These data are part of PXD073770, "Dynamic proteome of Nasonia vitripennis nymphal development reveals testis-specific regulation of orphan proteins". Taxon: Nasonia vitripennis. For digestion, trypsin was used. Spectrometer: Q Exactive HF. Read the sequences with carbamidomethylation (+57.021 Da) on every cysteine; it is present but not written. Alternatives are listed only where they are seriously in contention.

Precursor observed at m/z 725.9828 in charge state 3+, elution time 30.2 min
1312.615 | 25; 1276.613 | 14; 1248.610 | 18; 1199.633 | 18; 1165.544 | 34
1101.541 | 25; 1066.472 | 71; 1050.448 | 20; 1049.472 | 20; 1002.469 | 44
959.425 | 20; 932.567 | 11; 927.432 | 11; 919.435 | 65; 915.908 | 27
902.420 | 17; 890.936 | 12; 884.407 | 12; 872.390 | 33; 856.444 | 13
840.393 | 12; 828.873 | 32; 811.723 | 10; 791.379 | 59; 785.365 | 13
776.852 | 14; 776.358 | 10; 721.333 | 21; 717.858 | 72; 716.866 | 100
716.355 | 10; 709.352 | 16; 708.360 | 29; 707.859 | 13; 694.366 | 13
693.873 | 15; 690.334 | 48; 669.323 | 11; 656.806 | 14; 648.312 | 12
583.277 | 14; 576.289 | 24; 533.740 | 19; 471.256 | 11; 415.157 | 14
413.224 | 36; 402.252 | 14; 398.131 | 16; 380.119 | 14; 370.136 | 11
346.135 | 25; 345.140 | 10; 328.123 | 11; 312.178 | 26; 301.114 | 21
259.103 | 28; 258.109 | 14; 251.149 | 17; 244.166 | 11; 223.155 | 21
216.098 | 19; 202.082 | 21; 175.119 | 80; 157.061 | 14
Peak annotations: 175.119 = y1 | 312.178 = y2 | 413.224 = y3 | 576.289 = y4 | 690.334 = y5 | 791.379 = y6 | 919.435 = y7 | 1066.472 = y8 | 533.740 = y8²⁺ | 1165.544 = y9 | 583.277 = y9²⁺ | 1312.615 = y10 | 656.806 = y10²⁺ | 721.333 = y11²⁺ | 785.365 = y12²⁺ | 828.873 = y13²⁺ | 872.390 = y14²⁺ | 915.908 = y15²⁺ | 959.425 = y16²⁺ | 259.103 = b3 | 346.135 = b4 | 902.420 = y7-NH3 | 1002.469 = y8-CH4SO | 1101.541 = y9-CH4SO | 1248.610 = y10-CH4SO | 776.358 = y12-H2O²⁺ | 776.852 = y12-NH3²⁺ | 840.393 = y14-CH4SO²⁺ | 328.123 = b4-H2O | 415.157 = b5-H2O | 202.082 = internal NS | 216.098 = internal SQ | 258.109 = internal QE | 345.140 = internal SQE
Top hit: SGNSSSSQEFVM(+15.99)QTNYTHR
Estimated confidence: 0.99
Competing matches: none
Mods: oxidation on M12
Calculated mass: 2174.9287 Da
Mass error: -1.0 ppm
Matched intensity: 62%
Taxon: Nasonia vitripennis
Neutral mass: 2174.927 Da